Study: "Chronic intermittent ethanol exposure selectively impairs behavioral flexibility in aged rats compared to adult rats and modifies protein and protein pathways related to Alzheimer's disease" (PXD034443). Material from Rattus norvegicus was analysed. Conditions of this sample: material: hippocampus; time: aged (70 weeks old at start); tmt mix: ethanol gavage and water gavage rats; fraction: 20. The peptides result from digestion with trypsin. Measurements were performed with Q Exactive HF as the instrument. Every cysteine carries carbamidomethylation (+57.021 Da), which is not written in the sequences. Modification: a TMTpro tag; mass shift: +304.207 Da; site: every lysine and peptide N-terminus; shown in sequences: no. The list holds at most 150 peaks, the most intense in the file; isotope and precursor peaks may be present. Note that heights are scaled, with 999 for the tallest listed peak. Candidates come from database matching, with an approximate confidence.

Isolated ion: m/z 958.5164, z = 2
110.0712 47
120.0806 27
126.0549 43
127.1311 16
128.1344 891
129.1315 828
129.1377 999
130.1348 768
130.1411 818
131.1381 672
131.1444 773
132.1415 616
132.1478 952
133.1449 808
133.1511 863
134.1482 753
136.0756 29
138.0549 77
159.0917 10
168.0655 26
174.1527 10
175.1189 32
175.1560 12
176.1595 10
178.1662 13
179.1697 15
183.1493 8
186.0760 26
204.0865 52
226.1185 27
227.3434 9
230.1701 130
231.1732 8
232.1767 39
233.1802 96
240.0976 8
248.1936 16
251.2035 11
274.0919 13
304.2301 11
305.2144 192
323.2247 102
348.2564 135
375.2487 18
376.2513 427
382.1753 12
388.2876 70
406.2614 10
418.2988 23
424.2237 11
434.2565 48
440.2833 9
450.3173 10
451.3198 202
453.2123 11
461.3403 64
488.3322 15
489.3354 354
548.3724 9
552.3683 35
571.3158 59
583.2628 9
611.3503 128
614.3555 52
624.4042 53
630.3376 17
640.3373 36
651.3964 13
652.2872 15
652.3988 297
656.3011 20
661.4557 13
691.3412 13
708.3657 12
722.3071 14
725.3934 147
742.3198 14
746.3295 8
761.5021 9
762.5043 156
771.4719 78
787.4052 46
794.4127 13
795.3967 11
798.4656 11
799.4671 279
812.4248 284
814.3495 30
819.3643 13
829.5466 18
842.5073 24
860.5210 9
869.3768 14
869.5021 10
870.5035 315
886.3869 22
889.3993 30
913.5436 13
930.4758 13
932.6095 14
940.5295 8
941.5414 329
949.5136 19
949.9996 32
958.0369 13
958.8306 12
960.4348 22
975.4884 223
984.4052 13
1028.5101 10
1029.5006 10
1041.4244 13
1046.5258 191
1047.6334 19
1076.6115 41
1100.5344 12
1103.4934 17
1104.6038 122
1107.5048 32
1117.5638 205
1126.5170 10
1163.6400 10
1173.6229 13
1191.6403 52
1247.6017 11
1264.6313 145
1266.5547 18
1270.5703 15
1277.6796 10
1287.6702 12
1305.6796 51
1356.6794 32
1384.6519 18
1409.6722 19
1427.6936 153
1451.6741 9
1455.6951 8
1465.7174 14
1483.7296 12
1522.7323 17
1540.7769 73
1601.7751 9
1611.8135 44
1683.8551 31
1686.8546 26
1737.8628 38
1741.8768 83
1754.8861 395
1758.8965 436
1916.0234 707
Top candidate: AIYFAAYSNCK
Confidence: confident
Monoisotopic mass: 1915.0159 Da
Error: +1.2 ppm
Bond coverage: 10 of 10
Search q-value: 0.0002
Order not shown by the fragments: none
Fragment matches: 451.3198 [y1 +K], 611.3503 [y2 +C], 725.3934 [y3 +N], 812.4248 [y4 +S], 975.4884 [y5 +Y], 1046.5258 [y6 +A], 1117.5638 [y7 +A], 1264.6313 [y8 +F], 1427.6936 [y9 +Y], 1540.7769 [y10 +I], 376.2513 [b1 +A], 489.3354 [b2 +I], 652.3988 [b3 +Y], 799.4671 [b4 +F], 870.5035 [b5 +A], 941.5414 [b6 +A], 1104.6038 [b7 +Y], 1191.6403 [b8 +S], 1305.6796 [b9 +N], 1465.7174 [b10 +C], 708.3657 [y3-NH3], 794.4127 [y4-H2O], 795.3967 [y4-NH3], 1028.5101 [y6-H2O], 1029.5006 [y6-NH3], 1100.5344 [y7-NH3], 1247.6017 [y8-NH3], 1409.6722 [y9-H2O], 1173.6229 [b8-H2O], 1287.6702 [b9-H2O], 348.2564 [a1], 461.3403 [a2], 624.4042 [a3], 771.4719 [a4], 842.5073 [a5], 913.5436 [a6], 1076.6115 [a7], 1163.6400 [a8], 1277.6796 [a9], 949.5136 [parent-H2O++], 949.9996 [parent-NH3++], 1916.0234 [parent], 382.1753 [int. YFA], 424.2237 [int. IYF], 453.2123 [int. YFAA], 120.0806 [imm(F)], 136.0756 [imm(Y)], 305.2144 [cleaved tag], 127.1311 [reporter ion], 128.1344 [reporter ion], 129.1315 [reporter ion], 129.1377 [reporter ion], 130.1348 [reporter ion], 130.1411 [reporter ion], 131.1381 [reporter ion], 131.1444 [reporter ion], 132.1415 [reporter ion], 132.1478 [reporter ion], 133.1449 [reporter ion], 133.1511 [reporter ion], 134.1482 [reporter ion]